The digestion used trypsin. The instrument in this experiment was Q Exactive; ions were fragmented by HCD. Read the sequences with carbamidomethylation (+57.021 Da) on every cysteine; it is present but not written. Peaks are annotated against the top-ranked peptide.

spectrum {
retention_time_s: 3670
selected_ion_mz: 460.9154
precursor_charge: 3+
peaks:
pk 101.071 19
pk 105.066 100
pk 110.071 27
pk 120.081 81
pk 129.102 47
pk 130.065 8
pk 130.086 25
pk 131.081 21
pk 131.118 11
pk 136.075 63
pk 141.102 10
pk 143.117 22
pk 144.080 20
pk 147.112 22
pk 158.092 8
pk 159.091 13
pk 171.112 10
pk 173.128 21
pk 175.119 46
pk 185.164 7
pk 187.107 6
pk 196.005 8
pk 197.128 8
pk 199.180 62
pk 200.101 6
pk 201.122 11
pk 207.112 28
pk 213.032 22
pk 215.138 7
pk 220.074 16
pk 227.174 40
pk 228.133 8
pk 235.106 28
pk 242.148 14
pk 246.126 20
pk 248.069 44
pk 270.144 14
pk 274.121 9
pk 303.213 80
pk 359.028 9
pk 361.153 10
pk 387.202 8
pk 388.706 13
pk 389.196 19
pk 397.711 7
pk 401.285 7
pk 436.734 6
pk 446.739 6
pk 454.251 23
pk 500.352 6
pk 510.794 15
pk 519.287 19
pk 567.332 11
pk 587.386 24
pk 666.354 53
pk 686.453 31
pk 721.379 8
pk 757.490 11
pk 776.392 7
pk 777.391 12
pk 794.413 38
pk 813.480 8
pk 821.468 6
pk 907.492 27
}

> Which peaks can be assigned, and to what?
y1 +R at 175.119, y2 +K at 303.213, y4 +TD at 519.287, y5 +F at 666.354, y6 +Q at 794.413, y6^2 at 397.711, y7 +L at 907.492, y7^2 at 454.251, y8^2 +L at 510.794, y9^2 +L at 567.332, b2 +SC at 248.069, b3 +L at 361.153, y1-NH3 at 158.092, y6-NH3 at 777.391, y6-H2O^2 at 388.706, y6-NH3^2 at 389.196, a2 at 220.074, int. CLL at 387.202, imm Q at 101.071, imm F at 120.081

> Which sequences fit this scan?
* SCLLLQFTDKR, 0.99

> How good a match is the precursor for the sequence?
The computed m/z is 460.9150; the error is therefore +0.9 ppm.

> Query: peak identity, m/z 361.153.
You are looking at b3 at m/z 361.153, which corresponds to the first 3 residues (SCL), charge 1+.